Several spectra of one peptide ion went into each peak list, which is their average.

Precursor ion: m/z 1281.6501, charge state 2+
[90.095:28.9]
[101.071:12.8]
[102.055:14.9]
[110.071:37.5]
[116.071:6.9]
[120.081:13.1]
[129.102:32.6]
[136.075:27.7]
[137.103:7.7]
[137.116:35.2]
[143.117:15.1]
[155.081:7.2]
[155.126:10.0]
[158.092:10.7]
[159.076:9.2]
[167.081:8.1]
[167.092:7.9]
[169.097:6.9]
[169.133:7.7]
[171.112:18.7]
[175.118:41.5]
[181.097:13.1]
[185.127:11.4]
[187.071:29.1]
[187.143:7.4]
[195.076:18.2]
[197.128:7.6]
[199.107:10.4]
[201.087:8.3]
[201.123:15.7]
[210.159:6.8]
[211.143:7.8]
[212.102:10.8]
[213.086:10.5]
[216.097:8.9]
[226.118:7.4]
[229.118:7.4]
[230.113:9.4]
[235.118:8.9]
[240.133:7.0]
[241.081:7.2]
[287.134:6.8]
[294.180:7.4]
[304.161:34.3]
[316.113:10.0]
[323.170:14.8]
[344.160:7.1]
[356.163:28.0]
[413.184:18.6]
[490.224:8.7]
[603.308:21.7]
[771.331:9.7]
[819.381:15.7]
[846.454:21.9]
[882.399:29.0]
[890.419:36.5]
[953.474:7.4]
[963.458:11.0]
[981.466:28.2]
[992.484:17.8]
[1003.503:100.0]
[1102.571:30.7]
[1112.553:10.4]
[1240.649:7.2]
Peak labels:
175.118  y1
304.161  y2
490.224  y4
603.308  y5
819.381  y7
890.419  y8
1003.503  y9
1102.571  y10
185.127  b2
158.092  y1-NH3
287.134  y2-NH3
316.113  internal GEE
101.071  immonium Q
102.055  immonium E
120.081  immonium F
Best match: ALFR(+10)QMLGEEM(ox)KVIASELGEER
Certainty: possible, 60%
Other possibilities: ALFR(+10)QM(ox)LGEEMKVIASELGEER, unlikely, 30%
Taxon: Escherichia coli

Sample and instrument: Source species: Escherichia coli. Which fragmentation method? HCD.